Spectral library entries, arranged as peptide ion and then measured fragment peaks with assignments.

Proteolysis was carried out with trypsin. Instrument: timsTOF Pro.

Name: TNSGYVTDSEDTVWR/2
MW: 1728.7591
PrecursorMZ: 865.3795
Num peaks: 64
217.1010 12
246.1430 14
284.1600 8
355.1410 10
362.2020 20
389.1720 10
422.1630 13 int(NSGY)
495.2120 24 y8-H2O²⁺
505.2010 10 b5-H2O
506.1850 21 b5-NH3
510.2790 10
523.2140 37 b5
555.2560 12
561.3020 24 y4
569.6540 10
577.2340 8
586.2590 10
604.2710 22 b6-H2O
606.3090 9
613.3400 9
622.2810 31 b6
649.2130 11
661.4850 8
676.3370 15 y5
678.3270 12
678.4930 8
680.3170 15
687.2670 10
687.5160 10
691.2860 12
695.3270 11
695.4880 21
705.3110 22 b7-H2O
705.5070 17
714.5510 14
717.4250 11
727.2850 8
737.4670 9
738.4500 18
757.8460 20 y13²⁺
765.3640 10
783.3840 8
803.3580 17
805.3700 19 y6
838.3530 8 b8
856.3610 36 precursor-H2O²⁺
867.3400 32
927.3590 9
1007.4450 26 y8
1027.4709 9
1067.4440 11
1090.4611 11 y9-H2O
1108.4800 100 y9
1155.5410 11
1180.5300 10
1190.5551 12
1207.5480 66 y10
1246.5800 10
1248.5081 10
1426.7260 16
1427.6340 19 y12
1515.6740 20
1712.7200 18
1730.7720 62
Chance of being right: 0.99